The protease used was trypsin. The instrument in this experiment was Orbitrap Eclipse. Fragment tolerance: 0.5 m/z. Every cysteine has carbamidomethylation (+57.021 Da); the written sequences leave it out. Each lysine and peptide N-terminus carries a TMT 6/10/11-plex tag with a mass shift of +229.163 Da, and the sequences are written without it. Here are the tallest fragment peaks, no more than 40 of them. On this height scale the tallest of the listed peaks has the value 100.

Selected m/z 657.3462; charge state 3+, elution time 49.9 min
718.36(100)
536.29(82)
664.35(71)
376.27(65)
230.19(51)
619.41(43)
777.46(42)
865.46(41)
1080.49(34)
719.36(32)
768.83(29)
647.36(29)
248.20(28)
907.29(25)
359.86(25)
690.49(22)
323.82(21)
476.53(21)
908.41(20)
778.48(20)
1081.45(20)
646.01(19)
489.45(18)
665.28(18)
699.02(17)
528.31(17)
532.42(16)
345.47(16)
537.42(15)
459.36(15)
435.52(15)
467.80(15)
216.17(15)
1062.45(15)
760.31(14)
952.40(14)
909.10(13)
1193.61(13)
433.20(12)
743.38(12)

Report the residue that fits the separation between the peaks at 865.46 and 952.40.
The gap comes to 86.94. The residue that fits is serine (S), residue mass 87.03.

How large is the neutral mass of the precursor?
A neutral mass of 1969.017 Da follows from (m/z − 1.00728) × 3.

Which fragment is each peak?
y1 = 376.27, y2 = 536.29, y3 = 664.35, y4 = 777.46, b2 = 459.36, b2++ = 230.19, b3 = 619.41, b4 = 718.36, b4++ = 359.86, b5 = 865.46, b5++ = 433.20, b6 = 952.40, b7 = 1080.49, b8 = 1193.61, y3-NH3 = 647.36, b6-H2O++ = 467.80, b7-H2O = 1062.45, y2 13C = 537.42, y3 13C = 665.28, b4 13C = 719.36, y4 13C = 778.48, b7 13C = 1081.45

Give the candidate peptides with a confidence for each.
NDCVFSQLLQCK
Confidence: 99%
Other contenders: -

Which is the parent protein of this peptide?
Rabankyrin-5 (Ankfy1, Q810B6), residues 379 to 390.

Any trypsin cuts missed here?
None present.